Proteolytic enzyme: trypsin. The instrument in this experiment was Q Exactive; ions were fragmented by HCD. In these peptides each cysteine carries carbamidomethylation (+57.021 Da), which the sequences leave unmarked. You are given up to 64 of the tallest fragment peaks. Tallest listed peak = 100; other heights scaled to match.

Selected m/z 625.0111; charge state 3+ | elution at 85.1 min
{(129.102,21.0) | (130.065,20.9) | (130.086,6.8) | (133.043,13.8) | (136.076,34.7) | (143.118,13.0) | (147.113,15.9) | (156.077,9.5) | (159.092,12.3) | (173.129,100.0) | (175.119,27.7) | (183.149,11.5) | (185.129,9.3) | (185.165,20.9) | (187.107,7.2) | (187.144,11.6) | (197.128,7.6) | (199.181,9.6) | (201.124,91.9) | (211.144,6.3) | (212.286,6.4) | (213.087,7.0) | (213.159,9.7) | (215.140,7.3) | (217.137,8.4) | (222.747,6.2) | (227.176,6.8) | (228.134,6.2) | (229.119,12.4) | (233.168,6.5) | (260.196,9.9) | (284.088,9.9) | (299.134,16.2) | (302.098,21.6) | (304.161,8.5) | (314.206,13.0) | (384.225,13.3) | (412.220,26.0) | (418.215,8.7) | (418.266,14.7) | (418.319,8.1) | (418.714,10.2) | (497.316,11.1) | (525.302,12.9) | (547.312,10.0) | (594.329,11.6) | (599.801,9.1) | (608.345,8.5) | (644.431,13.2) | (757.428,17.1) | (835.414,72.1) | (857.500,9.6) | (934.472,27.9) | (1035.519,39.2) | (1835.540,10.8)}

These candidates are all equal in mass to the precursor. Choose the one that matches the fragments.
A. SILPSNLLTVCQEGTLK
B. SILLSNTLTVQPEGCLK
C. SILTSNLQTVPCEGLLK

A
Matched b and y ion counts: 9 for A, 4 for B and 5 for C.

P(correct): 0.99
What each peak is: 147.113 y1; 260.196 y2; 418.266 y4; 547.312 y5; 835.414 y7; 934.472 y8; 1035.519 y9; 201.124 b2; 314.206 b3; 129.102 y1-18; 130.086 y1-17; 594.329 b6-18; 173.129 a2; 183.149 LP-28 internal; 187.144 LT-28 internal; 197.128 LT-18 internal; 199.181 IL-28 internal; 211.144 LP internal; 215.140 LT internal; 227.176 IL internal; 228.134 NL internal; 299.134 PSN internal; 412.220 LPSN internal; 525.302 PSNLL internal; 133.043 imm(C(cam))